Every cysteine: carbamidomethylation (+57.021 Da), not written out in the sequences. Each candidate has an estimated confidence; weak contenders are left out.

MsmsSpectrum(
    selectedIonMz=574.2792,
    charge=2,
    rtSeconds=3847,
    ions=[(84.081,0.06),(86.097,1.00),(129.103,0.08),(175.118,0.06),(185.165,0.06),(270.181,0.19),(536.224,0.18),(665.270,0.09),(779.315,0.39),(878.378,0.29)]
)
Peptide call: VGIVNESNCR - 99%
Modified residues: only the fixed ones | Elemental formula: C45H78N16O17S | Precursor mass error: -1.1 ppm | Taxon: Caenorhabditis elegans | Order not shown by the fragments: V1-I3, S7-C9
Fragment assignments: [(86.10, "immonium L/I"), (779.32, "y6"), (878.38, "y7"), (270.18, "b3"), (536.22, "y4"), (665.27, "y5"), (129.10, "a2"), (175.12, "y1")]

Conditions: Species of origin: Caenorhabditis elegans. The proteins had been digested by trypsin. Measured on Q Exactive HF (HCD).